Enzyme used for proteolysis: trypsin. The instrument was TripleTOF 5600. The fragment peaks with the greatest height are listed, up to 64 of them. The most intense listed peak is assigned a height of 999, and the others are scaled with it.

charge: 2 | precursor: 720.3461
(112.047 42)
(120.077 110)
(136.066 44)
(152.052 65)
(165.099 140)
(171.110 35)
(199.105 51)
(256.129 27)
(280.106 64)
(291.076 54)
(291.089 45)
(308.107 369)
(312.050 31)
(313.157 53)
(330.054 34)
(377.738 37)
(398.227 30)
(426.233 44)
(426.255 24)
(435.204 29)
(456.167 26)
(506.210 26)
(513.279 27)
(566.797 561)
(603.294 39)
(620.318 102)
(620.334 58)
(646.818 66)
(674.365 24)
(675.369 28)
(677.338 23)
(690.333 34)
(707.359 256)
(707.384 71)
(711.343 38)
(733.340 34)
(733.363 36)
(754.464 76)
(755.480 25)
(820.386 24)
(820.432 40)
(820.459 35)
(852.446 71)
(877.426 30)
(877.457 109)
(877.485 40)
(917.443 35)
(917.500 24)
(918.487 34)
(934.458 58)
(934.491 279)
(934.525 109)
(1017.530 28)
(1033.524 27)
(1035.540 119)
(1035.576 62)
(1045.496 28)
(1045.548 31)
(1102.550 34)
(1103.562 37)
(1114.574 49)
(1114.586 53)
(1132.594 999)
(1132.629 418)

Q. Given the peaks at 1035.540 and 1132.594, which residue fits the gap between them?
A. Gap: 97.054 | Match: proline (P) | Residue mass: 97.053

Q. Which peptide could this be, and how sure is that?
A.
- FC[+57.0215]PTGGISPANYR (prob. 99%)

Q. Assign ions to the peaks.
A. [(256.13, "int PTG"), (280.11, "a2"), (308.11, "b2"), (435.20, "y3-NH3"), (506.21, "b4"), (566.80, "y11^2"), (603.29, "y5-NH3"), (620.32, "y5"), (646.82, "y12^2"), (690.33, "y6-NH3"), (707.36, "y6"), (711.34, "prec-H2O^2"), (733.34, "b7"), (820.39, "b8"), (820.43, "y7"), (877.46, "y8"), (917.44, "y9-NH3"), (934.46, "y9"), (1017.53, "y10-H2O"), (1035.54, "y10"), (1114.57, "y11-H2O"), (1132.59, "y11")]

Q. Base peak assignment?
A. Peak at m/z 1132.594, assigned y11: the last 11 residues (PTGGISPANYR), charge 1+.

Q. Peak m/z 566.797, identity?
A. m/z 566.797 represents y11^2, namely the last 11 residues (PTGGISPANYR), charge 2+.

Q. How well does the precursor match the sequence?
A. The theoretical value, m/z 720.3404, yields a relative error of +7.9 ppm.

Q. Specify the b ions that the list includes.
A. b2, b4, b7 and b8.